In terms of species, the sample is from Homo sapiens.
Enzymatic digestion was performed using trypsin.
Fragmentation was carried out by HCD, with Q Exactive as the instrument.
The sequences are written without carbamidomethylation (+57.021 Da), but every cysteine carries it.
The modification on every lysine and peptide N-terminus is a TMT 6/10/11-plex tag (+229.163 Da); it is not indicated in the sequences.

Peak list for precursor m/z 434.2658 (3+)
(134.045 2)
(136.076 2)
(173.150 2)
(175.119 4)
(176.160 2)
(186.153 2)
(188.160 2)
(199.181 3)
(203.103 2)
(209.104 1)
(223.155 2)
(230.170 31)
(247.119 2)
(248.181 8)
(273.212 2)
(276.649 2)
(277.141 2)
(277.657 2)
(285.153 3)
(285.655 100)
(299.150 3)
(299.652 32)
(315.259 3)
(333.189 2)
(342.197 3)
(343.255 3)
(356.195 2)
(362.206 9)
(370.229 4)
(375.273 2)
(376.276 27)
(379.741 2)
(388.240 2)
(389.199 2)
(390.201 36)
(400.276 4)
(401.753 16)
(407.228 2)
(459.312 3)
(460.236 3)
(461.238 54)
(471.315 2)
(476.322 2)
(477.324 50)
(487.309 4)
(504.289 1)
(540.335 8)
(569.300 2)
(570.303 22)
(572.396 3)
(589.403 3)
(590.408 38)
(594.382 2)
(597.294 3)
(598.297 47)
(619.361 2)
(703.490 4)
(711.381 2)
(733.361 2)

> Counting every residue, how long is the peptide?
7 residues long.

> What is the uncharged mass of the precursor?
It is 1299.776 Da, since (m/z − 1.00728) × 3 gives that value.

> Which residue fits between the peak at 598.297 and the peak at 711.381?
A gap of 113.084 fits leucine or isoleucine (L/I), residue mass 113.084.

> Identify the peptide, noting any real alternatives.
CAHILTK, very high, 99%

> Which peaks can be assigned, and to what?
461.24 [b2], 477.32 [y2], 598.30 [b3], 590.41 [y3], 390.20 [b1], 299.65 [b3++], 230.17 [intact tag], 376.28 [y1], 570.30 [a3], 362.21 [a1], 703.49 [y4], 572.40 [y3-H2O], 459.31 [y2-H2O], 356.20 [b4++], 711.38 [b4], 209.10 [AH internal]

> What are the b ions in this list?
b1, b2, b3 and b4.

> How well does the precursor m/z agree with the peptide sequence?
Compared with the calculated m/z (434.2652), the error amounts to +1.3 ppm.

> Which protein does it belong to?
Coatomer subunit gamma-1 (COPG1, Q9Y678), residues 44 to 50.